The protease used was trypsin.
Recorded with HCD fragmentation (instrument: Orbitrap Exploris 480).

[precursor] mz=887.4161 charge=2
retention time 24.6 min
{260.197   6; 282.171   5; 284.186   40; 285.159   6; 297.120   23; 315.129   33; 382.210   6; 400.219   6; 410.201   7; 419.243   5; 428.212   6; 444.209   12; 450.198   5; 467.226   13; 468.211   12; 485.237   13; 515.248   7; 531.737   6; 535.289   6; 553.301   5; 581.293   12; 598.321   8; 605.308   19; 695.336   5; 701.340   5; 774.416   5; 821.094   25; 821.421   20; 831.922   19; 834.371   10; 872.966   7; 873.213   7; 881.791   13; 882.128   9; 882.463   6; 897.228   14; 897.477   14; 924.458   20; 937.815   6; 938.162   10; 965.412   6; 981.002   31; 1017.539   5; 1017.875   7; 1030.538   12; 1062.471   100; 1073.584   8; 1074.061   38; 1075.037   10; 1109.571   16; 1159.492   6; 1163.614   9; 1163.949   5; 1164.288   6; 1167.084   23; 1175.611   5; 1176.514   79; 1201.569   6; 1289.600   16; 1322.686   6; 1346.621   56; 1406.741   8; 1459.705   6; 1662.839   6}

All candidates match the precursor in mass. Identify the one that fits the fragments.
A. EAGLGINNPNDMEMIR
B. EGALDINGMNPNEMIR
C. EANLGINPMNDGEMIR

C
The b and y ion matches total 3 for A, 1 for B and 14 for C.

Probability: 99%
Interpreted peaks:
mz,ion
419.243,y3
605.308,y5
834.371,y7
965.412,y8
1062.471,y9
531.737,y9^2
1176.514,y10
1289.600,y11
1346.621,y12
1459.705,y13
315.129,b3
428.212,b4
485.237,b5
598.321,b6
1159.492,y10-NH3
297.120,b3-H2O
410.201,b4-H2O
467.226,b5-H2O
468.211,b5-NH3
581.293,b6-NH3
695.336,b7-NH3
400.219,a4
382.210,int GINP